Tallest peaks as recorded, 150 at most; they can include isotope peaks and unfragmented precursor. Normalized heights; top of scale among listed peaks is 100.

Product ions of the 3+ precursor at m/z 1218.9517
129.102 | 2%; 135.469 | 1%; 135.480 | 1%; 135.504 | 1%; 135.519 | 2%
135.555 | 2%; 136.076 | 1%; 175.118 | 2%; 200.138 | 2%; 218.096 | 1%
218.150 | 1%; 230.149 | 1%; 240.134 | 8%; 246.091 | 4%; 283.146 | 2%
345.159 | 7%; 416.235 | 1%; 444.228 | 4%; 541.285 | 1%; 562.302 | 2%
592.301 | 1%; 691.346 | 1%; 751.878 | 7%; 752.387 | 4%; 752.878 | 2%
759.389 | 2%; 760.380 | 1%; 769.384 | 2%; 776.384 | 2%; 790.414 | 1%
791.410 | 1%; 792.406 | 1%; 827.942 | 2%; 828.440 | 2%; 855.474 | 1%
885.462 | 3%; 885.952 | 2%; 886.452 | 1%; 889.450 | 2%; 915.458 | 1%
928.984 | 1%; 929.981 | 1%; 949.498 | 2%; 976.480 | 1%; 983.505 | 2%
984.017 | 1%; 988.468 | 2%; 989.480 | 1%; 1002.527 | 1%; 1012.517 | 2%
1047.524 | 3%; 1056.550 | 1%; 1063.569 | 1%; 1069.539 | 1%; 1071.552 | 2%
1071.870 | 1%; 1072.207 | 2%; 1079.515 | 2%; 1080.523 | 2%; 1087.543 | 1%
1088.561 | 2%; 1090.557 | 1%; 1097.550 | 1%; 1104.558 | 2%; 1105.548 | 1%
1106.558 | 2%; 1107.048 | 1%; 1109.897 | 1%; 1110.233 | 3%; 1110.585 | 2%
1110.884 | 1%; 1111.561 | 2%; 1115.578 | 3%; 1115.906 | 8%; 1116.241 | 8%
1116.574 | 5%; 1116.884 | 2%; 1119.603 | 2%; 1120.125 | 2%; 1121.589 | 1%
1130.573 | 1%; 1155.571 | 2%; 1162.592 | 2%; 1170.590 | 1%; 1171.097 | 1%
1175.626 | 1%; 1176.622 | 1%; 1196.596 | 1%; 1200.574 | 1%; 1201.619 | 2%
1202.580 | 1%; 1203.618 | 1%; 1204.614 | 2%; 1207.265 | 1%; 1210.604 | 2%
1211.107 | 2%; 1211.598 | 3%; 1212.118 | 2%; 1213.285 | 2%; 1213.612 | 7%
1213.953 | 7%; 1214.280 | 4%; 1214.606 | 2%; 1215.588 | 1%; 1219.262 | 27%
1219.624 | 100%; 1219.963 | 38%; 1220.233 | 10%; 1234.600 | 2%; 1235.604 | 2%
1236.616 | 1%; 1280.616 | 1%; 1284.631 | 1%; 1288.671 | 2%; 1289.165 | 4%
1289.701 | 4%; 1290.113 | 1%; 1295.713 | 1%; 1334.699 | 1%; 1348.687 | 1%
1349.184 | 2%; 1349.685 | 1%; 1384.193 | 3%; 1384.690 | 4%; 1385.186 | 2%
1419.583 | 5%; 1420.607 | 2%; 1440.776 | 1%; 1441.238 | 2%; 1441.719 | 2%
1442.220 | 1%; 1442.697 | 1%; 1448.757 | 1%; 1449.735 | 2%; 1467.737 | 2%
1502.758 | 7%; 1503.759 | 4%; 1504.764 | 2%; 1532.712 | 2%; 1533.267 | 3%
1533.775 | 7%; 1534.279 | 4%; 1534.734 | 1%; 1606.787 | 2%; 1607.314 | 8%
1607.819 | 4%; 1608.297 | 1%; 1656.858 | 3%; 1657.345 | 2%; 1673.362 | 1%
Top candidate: FYPGEKKNDPEFAKSLLGNATLFVNDAFGTAHR (confidence 90%)
Chemical formula: C167H248N44O49 | Monoisotopic mass: 3653.8267 Da | Share of listed intensity explained: 19% | Bonds covered: 11 of 32 | Species: Akkermansia muciniphila | Precursor neutral mass: 3653.833 Da | Order not shown by the fragments: F1-Y2, P3-D9, P10-E11, F12-K14, S15-N19, A20-L22, N25-D26, A27-F28, G29-H32
Peaks accounted for: 175.118 y1, 541.285 y5, 759.389 y7, 988.468 y9, 1087.543 y10, 1234.600 y11, 760.380 y14^2, 1002.527 y19^2, 1175.626 y22^2, 1288.671 y24^2, 1115.578 y31^3, 1079.515 b9, 1448.757 b26^2, 1069.539 y10-H2O, 1502.758 y14-NH3, 751.878 y14-NH3^2, 283.146 a2, 1213.285 precursor-NH3^3, 136.076 immonium Y, 1080.523 b9 iso1, 1115.906 y31^3 iso1, 1116.241 y31^3 iso2, 1116.574 y31^3 iso3, 1213.612 precursor-NH3^3 iso1, 1213.953 precursor-NH3^3 iso2, 1214.280 precursor-NH3^3 iso3, 1235.604 y11 iso1, 1236.616 y11 iso2, 1289.165 y24^2 iso1, 1503.759 y14-NH3 iso1, 1504.764 y14-NH3 iso2

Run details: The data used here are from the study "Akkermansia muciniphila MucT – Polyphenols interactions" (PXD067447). Material from Akkermansia muciniphila ATCC BAA-835 was analysed. Sample details: strain: MucT (ATCC BAA-835); material: cells; medium: basal medium; treatment: vehicle control; time: 12 h. The protease used was trypsin. Mass spectrometer Orbitrap Exploris 480, fragmentation HCD.